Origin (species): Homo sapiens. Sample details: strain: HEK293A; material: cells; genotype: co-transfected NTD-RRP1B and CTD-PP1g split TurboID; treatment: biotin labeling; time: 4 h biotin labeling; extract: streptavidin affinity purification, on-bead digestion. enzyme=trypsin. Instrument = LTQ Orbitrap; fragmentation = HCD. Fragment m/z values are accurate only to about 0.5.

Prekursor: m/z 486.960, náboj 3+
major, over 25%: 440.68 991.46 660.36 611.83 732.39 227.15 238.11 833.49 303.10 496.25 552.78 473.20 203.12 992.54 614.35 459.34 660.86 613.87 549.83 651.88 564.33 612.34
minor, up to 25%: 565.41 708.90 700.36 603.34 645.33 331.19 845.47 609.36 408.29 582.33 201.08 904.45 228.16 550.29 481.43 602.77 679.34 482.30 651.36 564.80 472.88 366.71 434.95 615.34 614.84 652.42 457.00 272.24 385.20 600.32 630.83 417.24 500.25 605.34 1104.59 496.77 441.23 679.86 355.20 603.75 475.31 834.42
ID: KLLLSATSGEKGVR
Confidence in the match: 0.99
Modifications: none | Elemental formula: C63H115N19O20 | Calculated mass: 1457.8566 Da | Intensity explained: 30% | Protein: RNA-binding protein 28 (RBM28, Q9NW13) | Position in protein: 505-518 | Neutral mass: 1457.858 Da | Residues the ladder does not order: K1-L3, G9-E10, G12-R14
Annotation: y3 at 331.19; b3 at 355.20; y7++ at 366.71; y8++ at 417.24; y4-H2O at 441.23; y4 at 459.34; y10++ at 496.25; y11++ at 552.78; b11++ at 564.80; y12++ or b6-NH3 at 609.36; y6 at 645.33; y7 at 732.39; y8 at 833.49; y8 M+1 at 834.42; y9 at 904.45; y10 at 991.46; y10 M+1 at 992.54; y11 at 1104.59